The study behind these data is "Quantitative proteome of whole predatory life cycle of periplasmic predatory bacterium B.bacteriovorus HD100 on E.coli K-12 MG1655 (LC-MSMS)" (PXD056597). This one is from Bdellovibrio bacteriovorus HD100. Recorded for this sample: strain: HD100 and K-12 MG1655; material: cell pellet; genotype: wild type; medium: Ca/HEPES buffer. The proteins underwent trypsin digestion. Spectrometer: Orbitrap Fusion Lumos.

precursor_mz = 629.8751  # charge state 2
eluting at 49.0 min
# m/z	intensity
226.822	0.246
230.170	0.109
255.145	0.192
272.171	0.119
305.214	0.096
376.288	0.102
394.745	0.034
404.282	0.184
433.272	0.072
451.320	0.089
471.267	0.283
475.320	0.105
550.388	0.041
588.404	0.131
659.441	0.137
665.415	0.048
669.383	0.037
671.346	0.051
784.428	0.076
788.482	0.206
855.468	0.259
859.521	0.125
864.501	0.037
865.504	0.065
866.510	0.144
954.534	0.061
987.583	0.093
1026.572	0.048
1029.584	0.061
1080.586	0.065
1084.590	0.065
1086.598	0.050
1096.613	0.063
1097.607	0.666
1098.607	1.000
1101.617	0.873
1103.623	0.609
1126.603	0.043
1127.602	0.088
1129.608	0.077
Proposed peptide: [TMTpro]-VALAEAQPR
P(correct): 0.99
Runners-up: none
Formula: C49[13C]7H96N14[15N]2O16
Precursor mass error: -0.7 ppm
Intensity explained: 32%
Bonds covered: 7 of 8
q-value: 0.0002
Taxon: Bdellovibrio bacteriovorus
Neutral mass: 1257.736 Da
Order not shown by the fragments: P8-R9
Assignments:
255.145  y2-NH3
272.171  y2
305.214  whole tag
376.288  a1
404.282  b1
471.267  y4
475.320  b2
588.404  b3
659.441  b4
671.346  y6
784.428  y7
788.482  b5
855.468  y8
859.521  b6
987.583  b7